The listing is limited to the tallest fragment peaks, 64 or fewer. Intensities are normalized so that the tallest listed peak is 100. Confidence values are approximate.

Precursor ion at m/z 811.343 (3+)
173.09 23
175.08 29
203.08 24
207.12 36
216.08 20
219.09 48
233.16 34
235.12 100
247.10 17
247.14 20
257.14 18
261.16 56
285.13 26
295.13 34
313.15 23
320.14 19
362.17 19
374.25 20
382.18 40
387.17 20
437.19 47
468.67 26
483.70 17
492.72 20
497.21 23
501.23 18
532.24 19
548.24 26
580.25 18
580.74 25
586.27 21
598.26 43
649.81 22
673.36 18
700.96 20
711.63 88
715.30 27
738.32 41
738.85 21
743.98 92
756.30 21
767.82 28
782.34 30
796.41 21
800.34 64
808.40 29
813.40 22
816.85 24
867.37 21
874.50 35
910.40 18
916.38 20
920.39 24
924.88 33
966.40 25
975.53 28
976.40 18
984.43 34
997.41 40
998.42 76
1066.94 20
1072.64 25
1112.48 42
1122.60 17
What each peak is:
219.09,y2 +AE
320.14,y3 +T
1066.94,y19 2+
711.63,y19 3+
743.98,y20 3+ +P
203.08,b2 +MA
437.19,b4 +PH
800.34,b7 +FDT
984.43,b9 +PS
492.72,b9 2+
1112.48,b10 +Q
767.82,b14 2+
782.34,b7-H2O
966.40,b9-H2O
483.70,b9-H2O 2+
548.24,b10-NH3 2+
313.15,int PSQ
382.18,int PHF
497.21,int PHFD
598.26,int PHFDT
Shortlist:
1. MAPHFDTPSQIGVDWYSAATAE with a calcium ion in place of two protons (+37.947 Da); the site is not settled 40%
2. none of these 60%

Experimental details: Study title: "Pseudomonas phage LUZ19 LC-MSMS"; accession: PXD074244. Species: Pseudomonas phage LUZ19. Proteolysis: trypsin. Instrument for these spectra: impact II.